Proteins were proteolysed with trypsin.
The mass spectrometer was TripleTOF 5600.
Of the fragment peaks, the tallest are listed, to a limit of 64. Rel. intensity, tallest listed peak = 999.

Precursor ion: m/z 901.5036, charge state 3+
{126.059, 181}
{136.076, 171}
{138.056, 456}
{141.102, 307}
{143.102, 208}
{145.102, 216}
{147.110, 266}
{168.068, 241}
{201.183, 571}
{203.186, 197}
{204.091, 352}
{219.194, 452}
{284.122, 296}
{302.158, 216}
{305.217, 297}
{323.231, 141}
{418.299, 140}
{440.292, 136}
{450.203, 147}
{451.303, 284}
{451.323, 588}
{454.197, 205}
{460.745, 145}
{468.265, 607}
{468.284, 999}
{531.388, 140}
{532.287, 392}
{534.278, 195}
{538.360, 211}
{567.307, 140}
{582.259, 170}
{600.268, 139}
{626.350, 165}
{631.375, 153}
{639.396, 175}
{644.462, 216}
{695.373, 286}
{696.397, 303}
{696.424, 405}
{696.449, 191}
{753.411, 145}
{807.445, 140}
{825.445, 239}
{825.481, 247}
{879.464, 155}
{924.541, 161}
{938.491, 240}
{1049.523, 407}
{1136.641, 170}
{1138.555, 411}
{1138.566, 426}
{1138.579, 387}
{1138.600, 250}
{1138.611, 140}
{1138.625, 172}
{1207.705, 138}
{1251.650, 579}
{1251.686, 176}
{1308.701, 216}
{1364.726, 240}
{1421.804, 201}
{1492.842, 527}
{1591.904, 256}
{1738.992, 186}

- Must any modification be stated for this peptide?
  Yes, it is modified: an iTRAQ 8-plex tag on the N-terminus and an iTRAQ 8-plex tag on K20.

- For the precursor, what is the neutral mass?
  Multiplying (m/z − 1.00728) by 3 gives a neutral mass of 2701.489 Da.

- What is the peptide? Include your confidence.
  (itraq8)-YPNTGTEALLMGILVEGTSK(itraq8)
Probability: 0.99

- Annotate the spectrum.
  * 136.08 = imm(Y)
* 451.32 = y1
* 468.28 = b1
* 538.36 = y2
* 600.27 = internal-PNTGTE
* 639.40 = y3
* 696.42 = y4
* 807.45 = y5-H2O
* 924.54 = y6
* 938.49 = b6
* 1049.52 = b7-H2O
* 1138.57 = b8
* 1207.71 = y9
* 1251.65 = b9
* 1364.73 = b10

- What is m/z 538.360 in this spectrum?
  m/z 538.360 is y2: the last 2 residues (SK), charge 1+.

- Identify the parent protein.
  Clp R domain-containing protein (Ahy_B05g074158, A0A444YY37), residues 105 to 124.

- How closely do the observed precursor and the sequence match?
  The expected m/z is 901.5013, making the error +2.5 ppm.